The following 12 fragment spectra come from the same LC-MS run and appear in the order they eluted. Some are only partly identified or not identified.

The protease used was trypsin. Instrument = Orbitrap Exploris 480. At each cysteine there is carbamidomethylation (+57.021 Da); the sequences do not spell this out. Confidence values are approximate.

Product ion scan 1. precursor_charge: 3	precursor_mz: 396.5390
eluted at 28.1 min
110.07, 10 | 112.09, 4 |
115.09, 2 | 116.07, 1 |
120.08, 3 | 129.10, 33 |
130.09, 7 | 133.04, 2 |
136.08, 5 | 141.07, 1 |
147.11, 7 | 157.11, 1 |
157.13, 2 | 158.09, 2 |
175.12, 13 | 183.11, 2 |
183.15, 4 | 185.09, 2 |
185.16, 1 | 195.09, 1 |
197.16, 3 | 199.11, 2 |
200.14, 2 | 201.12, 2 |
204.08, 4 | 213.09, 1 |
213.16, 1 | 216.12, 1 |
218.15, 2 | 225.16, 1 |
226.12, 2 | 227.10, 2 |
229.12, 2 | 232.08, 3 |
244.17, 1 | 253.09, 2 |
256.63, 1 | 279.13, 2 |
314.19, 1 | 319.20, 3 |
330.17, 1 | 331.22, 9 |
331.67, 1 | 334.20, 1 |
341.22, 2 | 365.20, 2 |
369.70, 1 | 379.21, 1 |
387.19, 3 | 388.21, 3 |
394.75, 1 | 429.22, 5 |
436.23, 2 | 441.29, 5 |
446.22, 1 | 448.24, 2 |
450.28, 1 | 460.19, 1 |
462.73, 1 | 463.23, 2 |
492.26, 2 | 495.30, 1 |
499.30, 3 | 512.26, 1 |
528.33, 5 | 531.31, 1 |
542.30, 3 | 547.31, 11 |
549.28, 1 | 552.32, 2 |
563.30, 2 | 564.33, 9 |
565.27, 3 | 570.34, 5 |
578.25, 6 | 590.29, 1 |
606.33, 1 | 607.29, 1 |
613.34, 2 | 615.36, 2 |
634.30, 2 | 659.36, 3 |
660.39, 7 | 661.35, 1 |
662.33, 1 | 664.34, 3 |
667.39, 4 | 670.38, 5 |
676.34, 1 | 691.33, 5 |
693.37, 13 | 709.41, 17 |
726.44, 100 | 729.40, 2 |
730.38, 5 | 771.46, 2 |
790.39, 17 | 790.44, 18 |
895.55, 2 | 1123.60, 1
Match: ETEVNSPQKR
Estimated confidence: 60%
Fragment annotation: 112.09 (imm R-NH3), 157.11 (y1-H2O), 158.09 (y1-NH3), 175.12 (y1), 213.09 (b2-H2O), 365.20 (y6++), 528.33 (y4), 615.36 (y5), 729.40 (y6)

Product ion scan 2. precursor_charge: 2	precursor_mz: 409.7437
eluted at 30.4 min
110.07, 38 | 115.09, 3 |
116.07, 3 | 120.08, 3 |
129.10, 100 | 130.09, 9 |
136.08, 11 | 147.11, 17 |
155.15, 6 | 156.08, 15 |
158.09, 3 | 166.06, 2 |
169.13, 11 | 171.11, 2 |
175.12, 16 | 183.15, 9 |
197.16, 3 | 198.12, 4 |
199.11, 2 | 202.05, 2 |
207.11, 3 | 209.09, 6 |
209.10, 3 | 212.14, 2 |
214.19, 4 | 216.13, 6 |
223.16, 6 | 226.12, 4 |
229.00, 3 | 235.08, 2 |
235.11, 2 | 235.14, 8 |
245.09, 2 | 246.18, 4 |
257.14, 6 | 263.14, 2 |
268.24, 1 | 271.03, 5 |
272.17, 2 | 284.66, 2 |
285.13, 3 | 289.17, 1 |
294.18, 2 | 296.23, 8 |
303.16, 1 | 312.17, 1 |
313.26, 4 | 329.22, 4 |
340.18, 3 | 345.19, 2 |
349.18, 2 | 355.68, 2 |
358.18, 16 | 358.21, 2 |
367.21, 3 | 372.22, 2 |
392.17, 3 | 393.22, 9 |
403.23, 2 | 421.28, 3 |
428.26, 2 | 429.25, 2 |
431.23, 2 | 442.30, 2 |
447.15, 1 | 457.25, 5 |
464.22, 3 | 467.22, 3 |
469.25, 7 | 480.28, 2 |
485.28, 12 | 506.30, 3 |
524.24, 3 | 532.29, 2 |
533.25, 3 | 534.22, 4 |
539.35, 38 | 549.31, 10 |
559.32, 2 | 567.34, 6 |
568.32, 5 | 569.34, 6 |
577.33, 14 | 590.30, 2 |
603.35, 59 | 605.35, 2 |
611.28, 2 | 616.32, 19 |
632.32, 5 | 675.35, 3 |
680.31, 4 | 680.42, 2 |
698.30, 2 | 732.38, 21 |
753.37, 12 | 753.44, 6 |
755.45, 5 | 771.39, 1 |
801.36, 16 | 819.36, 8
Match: SKPIM[+15.9949]VK
Estimated confidence: 80%
Fragment annotation: 129.10 (y1-H2O), 130.09 (y1-NH3), 147.11 (y1), 198.12 (b2-H2O), 199.11 (b2-NH3), 216.13 (b2), 246.18 (y2), 329.22 (y3-CH4SO), 393.22 (y3), 442.30 (y4-CH4SO), 506.30 (y4), 539.35 (y5-CH4SO), 603.35 (y5)

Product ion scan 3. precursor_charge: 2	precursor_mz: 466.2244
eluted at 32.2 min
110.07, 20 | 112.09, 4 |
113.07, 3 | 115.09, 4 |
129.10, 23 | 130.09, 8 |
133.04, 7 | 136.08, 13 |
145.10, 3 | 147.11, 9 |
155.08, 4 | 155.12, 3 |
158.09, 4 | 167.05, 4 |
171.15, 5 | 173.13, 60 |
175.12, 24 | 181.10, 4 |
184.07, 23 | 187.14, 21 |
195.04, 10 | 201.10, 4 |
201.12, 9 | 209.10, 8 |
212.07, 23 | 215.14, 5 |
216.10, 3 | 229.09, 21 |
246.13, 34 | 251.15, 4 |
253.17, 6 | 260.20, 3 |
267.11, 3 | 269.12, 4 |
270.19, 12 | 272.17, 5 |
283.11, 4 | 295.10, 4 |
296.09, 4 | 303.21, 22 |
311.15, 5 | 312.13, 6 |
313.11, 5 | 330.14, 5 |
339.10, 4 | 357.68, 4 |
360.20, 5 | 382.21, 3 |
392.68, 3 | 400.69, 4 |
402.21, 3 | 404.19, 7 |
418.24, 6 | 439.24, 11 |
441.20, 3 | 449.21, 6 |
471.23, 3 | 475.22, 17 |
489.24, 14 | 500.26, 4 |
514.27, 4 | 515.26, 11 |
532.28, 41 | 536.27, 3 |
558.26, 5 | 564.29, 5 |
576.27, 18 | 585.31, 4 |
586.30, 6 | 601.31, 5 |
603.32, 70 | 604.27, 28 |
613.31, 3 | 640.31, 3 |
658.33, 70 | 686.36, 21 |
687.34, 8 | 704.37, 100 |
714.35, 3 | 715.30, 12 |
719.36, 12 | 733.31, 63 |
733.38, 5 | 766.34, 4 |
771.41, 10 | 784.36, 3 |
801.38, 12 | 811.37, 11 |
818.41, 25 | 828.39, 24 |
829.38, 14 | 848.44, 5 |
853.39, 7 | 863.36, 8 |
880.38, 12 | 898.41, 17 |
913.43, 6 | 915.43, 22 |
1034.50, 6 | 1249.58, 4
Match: CLGTNNPR
Estimated confidence: 90%
Mods: only the fixed ones; Monoisotopic mass: 930.4341 Da; Share of listed intensity explained: 14%
Fragment annotation: 112.09 (imm R-NH3), 133.04 (a1), 158.09 (y1-NH3), 175.12 (y1), 246.13 (a2), 272.17 (y2), 500.26 (y4), 601.31 (y5), 640.31 (y6-H2O), 658.33 (y6), 771.41 (y7)

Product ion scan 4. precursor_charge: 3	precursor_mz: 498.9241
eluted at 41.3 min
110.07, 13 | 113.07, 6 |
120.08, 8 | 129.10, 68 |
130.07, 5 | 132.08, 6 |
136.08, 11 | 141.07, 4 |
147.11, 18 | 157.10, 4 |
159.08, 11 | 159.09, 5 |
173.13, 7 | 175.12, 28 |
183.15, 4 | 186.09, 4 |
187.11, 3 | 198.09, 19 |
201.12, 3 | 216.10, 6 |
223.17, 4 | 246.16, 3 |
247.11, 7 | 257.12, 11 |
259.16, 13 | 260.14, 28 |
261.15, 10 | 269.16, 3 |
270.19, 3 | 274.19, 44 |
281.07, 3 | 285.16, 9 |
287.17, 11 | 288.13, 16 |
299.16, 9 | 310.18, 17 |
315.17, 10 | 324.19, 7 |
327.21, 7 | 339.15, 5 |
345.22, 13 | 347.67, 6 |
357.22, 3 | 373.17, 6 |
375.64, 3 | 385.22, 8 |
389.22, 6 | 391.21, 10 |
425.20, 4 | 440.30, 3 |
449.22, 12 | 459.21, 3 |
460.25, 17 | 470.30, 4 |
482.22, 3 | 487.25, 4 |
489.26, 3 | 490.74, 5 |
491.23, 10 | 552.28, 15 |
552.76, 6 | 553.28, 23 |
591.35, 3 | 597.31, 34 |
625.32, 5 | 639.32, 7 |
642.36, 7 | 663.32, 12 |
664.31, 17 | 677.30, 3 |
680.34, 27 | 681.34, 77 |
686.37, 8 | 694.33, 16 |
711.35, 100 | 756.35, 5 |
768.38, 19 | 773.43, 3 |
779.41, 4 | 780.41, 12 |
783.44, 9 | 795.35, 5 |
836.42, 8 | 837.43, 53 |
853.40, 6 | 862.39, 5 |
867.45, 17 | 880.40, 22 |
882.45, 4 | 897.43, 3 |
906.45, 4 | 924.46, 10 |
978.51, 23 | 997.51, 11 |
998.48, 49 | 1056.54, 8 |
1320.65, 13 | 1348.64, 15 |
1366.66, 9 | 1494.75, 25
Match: RGLISDEERYEK
Estimated confidence: 40%
Fragment annotation: 129.10 (y1-H2O), 136.08 (imm Y), 147.11 (y1), 327.21 (b3), 440.30 (b4), 642.36 (b6), 853.40 (y6), 1056.54 (b9), 1320.65 (a11), 1348.64 (b11), 1494.75 (p)
Further peaks fit a co-eluting peptide: ASGVQYDVR/2 at m/z 497.75, with 159.08 (b2), 175.12 (y1), 216.10 (b3), 274.19 (y2), 315.17 (b4), 389.22 (y3), 552.28 (y4), 680.34 (y5), 836.42 (y7)

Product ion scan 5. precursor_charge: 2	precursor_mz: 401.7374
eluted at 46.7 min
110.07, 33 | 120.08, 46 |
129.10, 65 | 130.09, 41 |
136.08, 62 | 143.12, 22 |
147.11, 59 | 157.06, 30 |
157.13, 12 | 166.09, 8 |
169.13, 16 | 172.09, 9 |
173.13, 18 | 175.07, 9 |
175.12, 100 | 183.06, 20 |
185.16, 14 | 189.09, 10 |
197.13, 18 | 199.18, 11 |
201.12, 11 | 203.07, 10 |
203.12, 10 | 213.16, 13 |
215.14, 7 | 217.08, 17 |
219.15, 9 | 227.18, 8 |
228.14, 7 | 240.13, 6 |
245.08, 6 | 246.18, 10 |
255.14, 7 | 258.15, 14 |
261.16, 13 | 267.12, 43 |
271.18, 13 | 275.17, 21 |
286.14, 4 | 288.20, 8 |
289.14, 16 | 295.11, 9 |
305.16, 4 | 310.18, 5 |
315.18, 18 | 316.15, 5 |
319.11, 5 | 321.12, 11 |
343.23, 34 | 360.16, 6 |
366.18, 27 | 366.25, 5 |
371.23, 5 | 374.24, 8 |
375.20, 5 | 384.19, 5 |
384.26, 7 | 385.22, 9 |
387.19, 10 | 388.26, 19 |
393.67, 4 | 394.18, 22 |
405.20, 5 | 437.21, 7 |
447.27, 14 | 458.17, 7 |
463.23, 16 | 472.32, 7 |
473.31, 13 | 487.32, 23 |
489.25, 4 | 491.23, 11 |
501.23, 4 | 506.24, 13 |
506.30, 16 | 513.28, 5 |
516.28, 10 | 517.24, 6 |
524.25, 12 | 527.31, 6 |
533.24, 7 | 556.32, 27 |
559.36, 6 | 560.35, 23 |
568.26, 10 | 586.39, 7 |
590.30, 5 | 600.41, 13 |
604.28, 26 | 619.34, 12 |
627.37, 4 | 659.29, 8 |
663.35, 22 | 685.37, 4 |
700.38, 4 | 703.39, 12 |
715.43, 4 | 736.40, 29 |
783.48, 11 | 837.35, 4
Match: SDLLLNK
Estimated confidence: 90%
Mods: none; Monoisotopic mass: 801.4596 Da; Share of listed intensity explained: 17%
Fragment annotation: 129.10 (y1-H2O), 130.09 (y1-NH3), 147.11 (y1), 175.07 (a2), 203.07 (b2), 261.16 (y2), 316.15 (b3), 374.24 (y3), 487.32 (y4), 600.41 (y5), 715.43 (y6)

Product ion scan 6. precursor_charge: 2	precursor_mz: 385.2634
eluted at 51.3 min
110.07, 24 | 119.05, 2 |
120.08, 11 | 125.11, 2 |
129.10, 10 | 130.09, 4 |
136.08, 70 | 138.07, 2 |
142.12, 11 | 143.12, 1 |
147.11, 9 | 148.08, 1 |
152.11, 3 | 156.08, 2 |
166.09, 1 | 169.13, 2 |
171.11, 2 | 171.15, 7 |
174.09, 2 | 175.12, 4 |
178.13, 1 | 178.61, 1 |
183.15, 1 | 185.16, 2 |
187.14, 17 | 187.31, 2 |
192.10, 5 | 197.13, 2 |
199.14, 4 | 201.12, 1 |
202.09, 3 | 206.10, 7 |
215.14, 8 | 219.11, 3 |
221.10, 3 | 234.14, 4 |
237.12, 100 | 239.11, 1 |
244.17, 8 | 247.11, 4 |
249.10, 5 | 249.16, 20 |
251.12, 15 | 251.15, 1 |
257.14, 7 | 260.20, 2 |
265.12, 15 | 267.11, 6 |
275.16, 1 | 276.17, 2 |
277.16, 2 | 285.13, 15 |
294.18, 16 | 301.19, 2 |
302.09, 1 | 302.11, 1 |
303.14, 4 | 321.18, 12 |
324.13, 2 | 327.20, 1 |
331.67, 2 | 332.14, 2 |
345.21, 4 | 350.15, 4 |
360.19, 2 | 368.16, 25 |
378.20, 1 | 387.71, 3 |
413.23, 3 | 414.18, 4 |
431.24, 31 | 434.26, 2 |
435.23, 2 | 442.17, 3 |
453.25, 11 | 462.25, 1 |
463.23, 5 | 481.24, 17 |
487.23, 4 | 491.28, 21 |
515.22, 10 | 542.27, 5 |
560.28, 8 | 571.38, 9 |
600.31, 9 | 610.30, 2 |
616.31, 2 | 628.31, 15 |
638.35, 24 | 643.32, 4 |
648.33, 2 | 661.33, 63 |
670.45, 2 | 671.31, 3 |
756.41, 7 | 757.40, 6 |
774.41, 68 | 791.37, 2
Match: VVLITPK
Estimated confidence: 70%
Fragment annotation: 129.10 (y1-H2O), 130.09 (y1-NH3), 147.11 (y1), 171.15 (a2), 199.14 (b2), 244.17 (y2), 327.20 (y3-H2O), 345.21 (y3), 571.38 (y5), 670.45 (y6)
Further peaks fit a co-eluting peptide: ITYLTEHFK/3 at m/z 384.54, with 215.14 (b2), 294.18 (y2), 378.20 (b3), 431.24 (y3), 560.28 (y4), 661.33 (y5), 774.41 (y6)

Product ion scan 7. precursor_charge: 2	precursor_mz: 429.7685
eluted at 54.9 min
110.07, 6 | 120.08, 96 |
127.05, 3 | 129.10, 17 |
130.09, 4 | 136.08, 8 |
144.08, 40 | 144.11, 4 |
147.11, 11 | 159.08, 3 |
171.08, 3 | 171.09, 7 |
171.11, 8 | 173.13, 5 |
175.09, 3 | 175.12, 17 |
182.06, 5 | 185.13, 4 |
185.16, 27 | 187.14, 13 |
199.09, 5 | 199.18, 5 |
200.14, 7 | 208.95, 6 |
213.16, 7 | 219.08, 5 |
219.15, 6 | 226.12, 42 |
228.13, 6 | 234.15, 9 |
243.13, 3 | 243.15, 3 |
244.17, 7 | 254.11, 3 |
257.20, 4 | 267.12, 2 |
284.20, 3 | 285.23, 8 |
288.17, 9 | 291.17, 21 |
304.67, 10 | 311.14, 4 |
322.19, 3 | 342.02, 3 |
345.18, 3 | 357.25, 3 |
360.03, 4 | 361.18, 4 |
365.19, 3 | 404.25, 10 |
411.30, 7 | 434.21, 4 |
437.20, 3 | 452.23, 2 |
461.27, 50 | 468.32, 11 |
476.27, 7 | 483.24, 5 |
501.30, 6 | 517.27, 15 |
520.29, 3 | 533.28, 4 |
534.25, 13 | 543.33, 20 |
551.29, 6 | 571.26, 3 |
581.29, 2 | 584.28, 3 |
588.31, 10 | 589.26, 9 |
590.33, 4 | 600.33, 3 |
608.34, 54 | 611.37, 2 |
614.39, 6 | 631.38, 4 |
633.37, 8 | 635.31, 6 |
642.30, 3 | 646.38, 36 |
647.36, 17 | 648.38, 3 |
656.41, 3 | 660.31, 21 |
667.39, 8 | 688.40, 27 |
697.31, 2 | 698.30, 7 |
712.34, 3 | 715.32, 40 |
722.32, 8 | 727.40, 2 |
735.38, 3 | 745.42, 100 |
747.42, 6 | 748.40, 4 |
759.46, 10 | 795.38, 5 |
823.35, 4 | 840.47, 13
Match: VIGLLESK
Estimated confidence: 65%
Fragment annotation: 129.10 (y1-H2O), 130.09 (y1-NH3), 147.11 (y1), 185.16 (a2), 213.16 (b2), 234.15 (y2), 345.18 (y3-H2O), 476.27 (y4), 646.38 (y6), 759.46 (y7)

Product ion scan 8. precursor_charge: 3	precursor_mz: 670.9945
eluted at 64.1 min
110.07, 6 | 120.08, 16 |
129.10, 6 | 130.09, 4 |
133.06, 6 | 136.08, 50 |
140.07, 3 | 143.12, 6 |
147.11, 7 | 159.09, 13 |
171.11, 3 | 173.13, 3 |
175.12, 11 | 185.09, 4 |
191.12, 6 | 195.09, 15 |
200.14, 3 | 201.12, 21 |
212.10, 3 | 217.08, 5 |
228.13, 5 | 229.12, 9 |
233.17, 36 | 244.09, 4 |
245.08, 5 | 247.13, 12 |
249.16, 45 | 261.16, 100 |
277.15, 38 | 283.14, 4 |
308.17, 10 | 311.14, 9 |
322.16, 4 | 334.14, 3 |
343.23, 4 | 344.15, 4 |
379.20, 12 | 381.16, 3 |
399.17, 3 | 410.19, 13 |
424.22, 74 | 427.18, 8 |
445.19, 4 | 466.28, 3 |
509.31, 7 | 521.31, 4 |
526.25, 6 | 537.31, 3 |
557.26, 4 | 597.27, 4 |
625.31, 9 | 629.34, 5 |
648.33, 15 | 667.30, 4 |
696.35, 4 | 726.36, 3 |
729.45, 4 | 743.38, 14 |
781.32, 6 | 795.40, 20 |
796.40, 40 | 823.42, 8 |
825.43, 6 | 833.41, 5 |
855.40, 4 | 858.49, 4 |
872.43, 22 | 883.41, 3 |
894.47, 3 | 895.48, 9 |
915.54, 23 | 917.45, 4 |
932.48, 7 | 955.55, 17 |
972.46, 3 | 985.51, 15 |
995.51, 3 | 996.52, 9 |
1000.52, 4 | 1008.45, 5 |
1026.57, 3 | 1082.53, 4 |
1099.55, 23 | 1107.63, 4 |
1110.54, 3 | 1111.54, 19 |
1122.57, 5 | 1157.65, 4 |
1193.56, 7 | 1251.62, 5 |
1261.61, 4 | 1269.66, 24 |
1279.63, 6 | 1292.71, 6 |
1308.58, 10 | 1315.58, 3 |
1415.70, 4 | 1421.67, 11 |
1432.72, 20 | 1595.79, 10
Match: QTWYYGLNLENYYKR
Estimated confidence: 99%
Mods: none; Monoisotopic mass: 2009.9636 Da; Share of listed intensity explained: 21%
Fragment annotation: 136.08 (imm Y), 159.09 (imm W), 175.12 (y1), 212.10 (b2-H2O), 399.17 (b3-NH3), 466.28 (y3), 629.34 (y4), 726.36 (y5-NH3), 743.38 (y5), 855.40 (y6-NH3), 872.43 (y6), 985.51 (y7), 1082.53 (y8-NH3), 1099.55 (y8), 1269.66 (y10), 1415.70 (y11-NH3), 1432.72 (y11), 1595.79 (y12)
Further peaks fit a co-eluting peptide: GHIPGAYHVPSYPMDTPELEQVLK/4 at m/z 670.34, with 147.11 (y1), 195.09 (b2), 308.17 (b3), 729.45 (y6), 833.41 (b8), 858.49 (y7), 932.48 (b9), 955.55 (y8), 1279.63 (b12)

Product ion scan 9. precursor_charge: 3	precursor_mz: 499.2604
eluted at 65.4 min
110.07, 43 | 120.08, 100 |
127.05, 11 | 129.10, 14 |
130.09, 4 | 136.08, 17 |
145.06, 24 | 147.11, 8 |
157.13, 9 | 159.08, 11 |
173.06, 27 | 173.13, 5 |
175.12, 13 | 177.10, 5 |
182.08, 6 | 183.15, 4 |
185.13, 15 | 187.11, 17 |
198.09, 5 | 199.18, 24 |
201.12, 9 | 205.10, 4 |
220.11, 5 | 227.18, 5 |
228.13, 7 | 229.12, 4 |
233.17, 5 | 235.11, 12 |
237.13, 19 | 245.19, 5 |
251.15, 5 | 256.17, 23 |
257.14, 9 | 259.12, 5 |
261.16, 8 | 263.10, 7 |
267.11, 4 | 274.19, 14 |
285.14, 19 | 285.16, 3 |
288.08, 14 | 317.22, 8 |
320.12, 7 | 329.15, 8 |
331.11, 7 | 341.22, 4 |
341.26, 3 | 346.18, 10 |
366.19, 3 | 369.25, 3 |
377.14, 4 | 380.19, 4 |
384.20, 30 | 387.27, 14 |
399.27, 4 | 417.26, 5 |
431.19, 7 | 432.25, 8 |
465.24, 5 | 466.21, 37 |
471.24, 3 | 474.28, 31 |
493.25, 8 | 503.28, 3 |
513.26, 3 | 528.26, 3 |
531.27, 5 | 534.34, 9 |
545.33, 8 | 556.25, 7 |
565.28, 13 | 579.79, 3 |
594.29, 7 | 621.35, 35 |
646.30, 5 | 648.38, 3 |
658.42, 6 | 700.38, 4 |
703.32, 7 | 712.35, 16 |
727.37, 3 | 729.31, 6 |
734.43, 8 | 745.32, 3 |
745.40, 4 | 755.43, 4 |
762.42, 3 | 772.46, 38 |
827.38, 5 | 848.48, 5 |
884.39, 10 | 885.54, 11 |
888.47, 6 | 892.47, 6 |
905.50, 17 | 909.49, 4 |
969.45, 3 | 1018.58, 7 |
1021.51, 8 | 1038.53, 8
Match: TGGFDLGNLFGGGRK
Estimated confidence: 99%
Mods: none; Monoisotopic mass: 1494.7579 Da; Share of listed intensity explained: 27%
Fragment annotation: 120.08 (imm F), 129.10 (y1-H2O), 130.09 (y1-NH3), 147.11 (y1), 159.08 (b2), 198.09 (b3-H2O), 285.16 (internal LGN), 320.12 (internal GFD), 377.14 (internal GGFD), 417.26 (y4), 474.28 (y5), 493.25 (p-H2O+++), 621.35 (y6), 734.43 (y7), 745.32 (b8-NH3), 848.48 (y8), 888.47 (y9-NH3), 905.50 (y9), 1018.58 (y10)

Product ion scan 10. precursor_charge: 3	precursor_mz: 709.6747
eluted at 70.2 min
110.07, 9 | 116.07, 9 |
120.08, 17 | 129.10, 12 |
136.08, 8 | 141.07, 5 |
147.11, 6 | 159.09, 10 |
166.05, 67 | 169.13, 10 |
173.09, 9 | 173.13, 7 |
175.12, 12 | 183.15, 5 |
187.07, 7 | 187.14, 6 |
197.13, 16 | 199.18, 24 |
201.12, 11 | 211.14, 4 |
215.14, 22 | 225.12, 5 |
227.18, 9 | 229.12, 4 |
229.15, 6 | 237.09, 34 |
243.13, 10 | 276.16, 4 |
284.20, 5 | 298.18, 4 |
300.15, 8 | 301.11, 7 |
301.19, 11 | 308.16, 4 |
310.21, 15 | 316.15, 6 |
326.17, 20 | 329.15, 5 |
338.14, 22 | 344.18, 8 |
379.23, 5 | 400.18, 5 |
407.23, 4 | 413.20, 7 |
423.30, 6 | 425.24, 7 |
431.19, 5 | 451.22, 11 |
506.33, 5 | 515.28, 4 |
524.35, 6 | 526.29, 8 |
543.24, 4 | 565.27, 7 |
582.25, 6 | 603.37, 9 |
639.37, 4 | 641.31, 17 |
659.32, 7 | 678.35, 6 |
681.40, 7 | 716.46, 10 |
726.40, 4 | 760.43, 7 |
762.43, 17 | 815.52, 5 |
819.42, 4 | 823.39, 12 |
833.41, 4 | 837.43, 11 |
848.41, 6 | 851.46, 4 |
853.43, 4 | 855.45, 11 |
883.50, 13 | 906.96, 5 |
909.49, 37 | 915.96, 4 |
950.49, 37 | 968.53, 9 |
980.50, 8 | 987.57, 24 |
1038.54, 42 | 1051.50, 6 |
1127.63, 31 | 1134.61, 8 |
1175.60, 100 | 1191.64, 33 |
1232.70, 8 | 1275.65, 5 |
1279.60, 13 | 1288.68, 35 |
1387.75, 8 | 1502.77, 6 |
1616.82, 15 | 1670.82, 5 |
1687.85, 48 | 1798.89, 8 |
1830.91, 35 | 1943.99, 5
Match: unknown
A peptide near this m/z would explain some peaks: HAGAEVICTDVGMAFPLDPPELMAHR/4 at m/z 709.34, with 175.12 (y1), 565.27 (b6), 678.35 (b7), 853.43 (y7), 950.49 (y8), 1275.65 (y11)

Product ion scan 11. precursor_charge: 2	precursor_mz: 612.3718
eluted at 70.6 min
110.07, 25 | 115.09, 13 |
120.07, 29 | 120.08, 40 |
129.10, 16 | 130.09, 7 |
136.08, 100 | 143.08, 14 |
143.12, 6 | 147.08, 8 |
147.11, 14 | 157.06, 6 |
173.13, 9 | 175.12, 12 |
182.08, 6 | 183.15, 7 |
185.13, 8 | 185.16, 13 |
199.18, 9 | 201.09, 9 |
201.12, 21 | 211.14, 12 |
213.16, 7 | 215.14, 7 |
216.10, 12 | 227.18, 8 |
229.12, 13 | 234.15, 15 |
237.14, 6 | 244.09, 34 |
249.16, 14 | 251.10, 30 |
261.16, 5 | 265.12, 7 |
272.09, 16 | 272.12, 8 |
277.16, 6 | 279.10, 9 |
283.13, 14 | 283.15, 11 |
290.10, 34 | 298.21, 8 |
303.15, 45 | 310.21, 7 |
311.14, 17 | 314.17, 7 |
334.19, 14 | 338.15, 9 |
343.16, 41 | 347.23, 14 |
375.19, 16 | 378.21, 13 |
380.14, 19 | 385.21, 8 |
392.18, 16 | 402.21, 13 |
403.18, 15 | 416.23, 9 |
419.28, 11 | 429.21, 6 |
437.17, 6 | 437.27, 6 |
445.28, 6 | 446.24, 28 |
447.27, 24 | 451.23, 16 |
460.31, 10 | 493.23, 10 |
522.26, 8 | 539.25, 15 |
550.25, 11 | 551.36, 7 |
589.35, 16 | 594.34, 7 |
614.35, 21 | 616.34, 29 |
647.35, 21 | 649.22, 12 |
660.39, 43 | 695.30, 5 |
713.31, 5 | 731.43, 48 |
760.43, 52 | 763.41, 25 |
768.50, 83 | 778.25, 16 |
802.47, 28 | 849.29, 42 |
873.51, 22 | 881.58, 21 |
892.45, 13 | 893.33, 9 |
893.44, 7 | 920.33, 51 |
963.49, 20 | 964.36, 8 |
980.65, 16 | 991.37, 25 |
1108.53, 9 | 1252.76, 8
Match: NEVIPLLNLAK
Estimated confidence: 85%
Mods: none; Monoisotopic mass: 1222.7285 Da; Share of listed intensity explained: 16%
Fragment annotation: 129.10 (y1-H2O), 130.09 (y1-NH3), 147.11 (y1), 201.12 (y2-NH3), 216.10 (a2), 244.09 (b2), 343.16 (b3), 445.28 (y4), 768.50 (y7), 881.58 (y8), 980.65 (y9)
Further peaks fit a co-eluting peptide: AHEIPVLIAEFGIPSSR/3 at m/z 612.67, with 175.12 (y1), 338.15 (b3), 446.24 (y4), 451.23 (b4), 616.34 (y6), 647.35 (b6), 760.43 (b7), 763.41 (y7), 892.45 (y8), 963.49 (y9)

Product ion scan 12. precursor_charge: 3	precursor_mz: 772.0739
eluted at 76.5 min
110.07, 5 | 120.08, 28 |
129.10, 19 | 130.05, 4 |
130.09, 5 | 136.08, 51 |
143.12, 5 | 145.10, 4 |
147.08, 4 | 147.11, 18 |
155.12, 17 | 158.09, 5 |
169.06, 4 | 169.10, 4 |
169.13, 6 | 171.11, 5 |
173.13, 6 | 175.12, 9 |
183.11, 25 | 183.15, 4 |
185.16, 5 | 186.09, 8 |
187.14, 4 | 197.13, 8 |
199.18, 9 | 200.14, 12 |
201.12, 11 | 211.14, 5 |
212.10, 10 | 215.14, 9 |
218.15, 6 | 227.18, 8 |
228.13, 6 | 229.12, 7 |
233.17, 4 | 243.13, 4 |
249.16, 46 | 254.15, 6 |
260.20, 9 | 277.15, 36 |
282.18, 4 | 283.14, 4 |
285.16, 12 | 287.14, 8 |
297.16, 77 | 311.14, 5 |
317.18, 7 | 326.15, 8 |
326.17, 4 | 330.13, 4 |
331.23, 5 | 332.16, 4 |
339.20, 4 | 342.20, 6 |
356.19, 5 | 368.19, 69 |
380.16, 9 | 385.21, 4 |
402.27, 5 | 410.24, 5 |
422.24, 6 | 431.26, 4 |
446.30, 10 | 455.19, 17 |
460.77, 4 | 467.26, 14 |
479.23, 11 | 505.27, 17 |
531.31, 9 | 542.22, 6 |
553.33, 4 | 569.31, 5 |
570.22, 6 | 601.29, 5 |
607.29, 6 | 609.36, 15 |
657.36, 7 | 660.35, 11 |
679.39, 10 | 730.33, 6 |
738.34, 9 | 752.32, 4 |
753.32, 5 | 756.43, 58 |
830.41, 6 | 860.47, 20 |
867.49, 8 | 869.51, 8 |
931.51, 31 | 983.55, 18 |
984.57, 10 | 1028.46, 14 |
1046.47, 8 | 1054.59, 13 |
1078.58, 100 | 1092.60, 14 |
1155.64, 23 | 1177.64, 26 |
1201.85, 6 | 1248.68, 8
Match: YLLDPNNESLTANIFYSVIK
Estimated confidence: 99%
Mods: none; Monoisotopic mass: 2313.1893 Da; Share of listed intensity explained: 37%
Fragment annotation: 120.08 (imm F), 129.10 (y1-H2O), 130.09 (y1-NH3), 136.08 (imm Y), 147.11 (y1), 215.14 (y4-NH3++), 249.16 (a2), 260.20 (y2), 277.15 (b2), 287.14 (internal TAN), 326.15 (internal PNN), 326.17 (internal LDP), 342.20 (internal LLD), 446.30 (y4), 455.19 (internal PNNE), 505.27 (b4), 542.22 (internal PNNES), 609.36 (y5), 756.43 (y6), 830.41 (b7), 869.51 (y7), 983.55 (y8), 1028.46 (b9-H2O), 1046.47 (b9), 1054.59 (y9), 1155.64 (y10)